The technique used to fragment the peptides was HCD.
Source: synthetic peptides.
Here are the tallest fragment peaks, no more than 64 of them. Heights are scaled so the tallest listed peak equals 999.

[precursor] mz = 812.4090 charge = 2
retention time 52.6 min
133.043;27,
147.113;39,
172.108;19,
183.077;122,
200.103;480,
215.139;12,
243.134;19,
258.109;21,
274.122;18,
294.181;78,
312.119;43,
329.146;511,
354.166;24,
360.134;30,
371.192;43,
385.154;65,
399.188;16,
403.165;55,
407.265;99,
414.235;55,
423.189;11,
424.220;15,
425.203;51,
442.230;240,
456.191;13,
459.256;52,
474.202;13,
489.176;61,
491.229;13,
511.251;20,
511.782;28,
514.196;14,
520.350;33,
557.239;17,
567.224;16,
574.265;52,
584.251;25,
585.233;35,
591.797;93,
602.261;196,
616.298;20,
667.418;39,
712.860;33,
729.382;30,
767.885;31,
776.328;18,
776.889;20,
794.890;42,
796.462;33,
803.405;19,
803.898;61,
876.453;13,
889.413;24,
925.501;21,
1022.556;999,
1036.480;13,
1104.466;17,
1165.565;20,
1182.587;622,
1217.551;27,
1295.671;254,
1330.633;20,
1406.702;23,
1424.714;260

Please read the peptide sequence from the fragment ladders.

The neutral mass is 1622.803 Da for the 2+ precursor at m/z 812.4090.

Reading from the C-terminal end, the y series starts at water plus a proton (19.018):
y1 147.113: +128.095 = K
y2 294.181: +147.068 = F
y3 407.265: +113.084 = L/I
y4 520.350: +113.085 = L/I
y5 667.418: +147.068 = F
y6 796.462: +129.044 = E
y7 925.501: +129.039 = E
y8 1022.556: +97.055 = P
y9 1182.587: +160.031 = C(+57.02)
y10 1295.671: +113.084 = L/I
y11 1424.714: +129.043 = E
Last y -> MH+ (whole peptide): 199.10 = a gap that could be A + Q

b series, read from the N-terminus, starting from a proton (1.007):
b2 200.103: +199.096 = a gap that could be A + Q
b3 329.146: +129.043 = E
b4 442.230: +113.084 = L/I
b5 602.261: +160.031 = C(+57.02)
b? 1104.466: +502.205 = unidentified residues
b? 1217.551: +113.085 = L/I
b? 1330.633: +113.082 = L/I
Final b -> MH+ less water: 275.17 = a gap that could be F + K

Sequence with mass gaps: {199.096}ELC[Carbamidomethyl]PEEFLLFK. Any L could be I.

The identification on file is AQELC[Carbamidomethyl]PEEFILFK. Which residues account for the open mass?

AQ weighs 199.096, for the gap of 199.096.
The peptide's calculated mass is 1622.801 Da.

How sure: 0.99
Assigned peaks: C(cam) immonium = 133.04, y1 = 147.11, a2 = 172.11, b2-17 = 183.08, b2 = 200.10, int EL-28 = 215.14, int EL = 243.13, int QE = 258.11, int LC[Carbamidomethyl] = 274.12, y2 = 294.18, b3-17 = 312.12, b3 = 329.15, int QEL = 371.19, int ELC[Carbamidomethyl]-18 = 385.15, int ELC[Carbamidomethyl] = 403.17, y3 = 407.27, a4 = 414.24, b4-18 = 424.22, b4-17 = 425.20, b4 = 442.23, y8(2+) = 511.78, y4 = 520.35, a5 = 574.27, b5-18 = 584.25, b5-17 = 585.23, y9(2+) = 591.80, b5 = 602.26, int PEEFI = 616.30, y5 = 667.42, y11(2+) = 712.86, int PEEFIL = 729.38, y12-18(2+) = 767.89, y12(2+) = 776.89, y6 = 796.46, p-18(2+) = 803.41, p-17(2+) = 803.90, y7 = 925.50, y8 = 1022.56, b9 = 1104.47, y9-17 = 1165.57, y9 = 1182.59, b10 = 1217.55, y10 = 1295.67, b11 = 1330.63, y11-18 = 1406.70, y11 = 1424.71